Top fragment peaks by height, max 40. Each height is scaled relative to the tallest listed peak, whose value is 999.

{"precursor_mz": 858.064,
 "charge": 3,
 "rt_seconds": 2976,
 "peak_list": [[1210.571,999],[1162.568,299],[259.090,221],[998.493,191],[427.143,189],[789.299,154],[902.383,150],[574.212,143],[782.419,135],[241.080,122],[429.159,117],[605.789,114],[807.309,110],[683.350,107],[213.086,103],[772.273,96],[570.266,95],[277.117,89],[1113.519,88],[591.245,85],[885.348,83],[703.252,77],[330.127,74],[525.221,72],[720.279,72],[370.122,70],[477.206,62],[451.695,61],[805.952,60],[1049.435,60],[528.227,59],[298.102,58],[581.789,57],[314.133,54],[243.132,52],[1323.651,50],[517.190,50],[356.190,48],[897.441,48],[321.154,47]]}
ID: (cam)-QEEFESIEEALPDTDVLYMTR - doubtful; QEE(cam)FESIEEALPDTDVLYMTR - doubtful; QE(cam)EFESIEEALPDTDVLYMTR - doubtful; QEEFE(cam)SIEEALPDTDVLYMTR - doubtful
Measured neutral mass: 2571.170 Da
Identified fragments for the first candidate: y4 = 570.266; y5 = 683.350; y6 = 782.419; y7 = 897.441; y8 = 998.493; y9 = 1113.519; y10 = 1210.571; y10++ = 605.789; y11 = 1323.651; b5 = 720.279; b6 = 807.309; b8 = 1049.435; b2-NH3 = 298.102; b3-NH3 = 427.143; b4-NH3 = 574.212; b5-NH3 = 703.252; b6-H2O = 789.299; b7-H2O = 902.383; int. PD = 213.086; int. EE-H2O = 241.080; int. IE = 243.132; int. EE = 259.090; int. EF = 277.117; int. PDT = 314.133; int. EEA = 330.127; int. PDTD = 429.159; int. PDTDV = 528.227

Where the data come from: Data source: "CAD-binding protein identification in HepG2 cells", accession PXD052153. This sample is of Homo sapiens origin. Experimental condition: strain: HepG2; material: cell lysate; genotype: stable expression of FLAG-tagged CAD; treatment: pull-down with bait FLAG-CAD; extract: anti-FLAG M2 affinity purification, on-bead tryptic digest. For digestion, trypsin was used. Fragmentation was carried out by HCD, with Q Exactive as the instrument.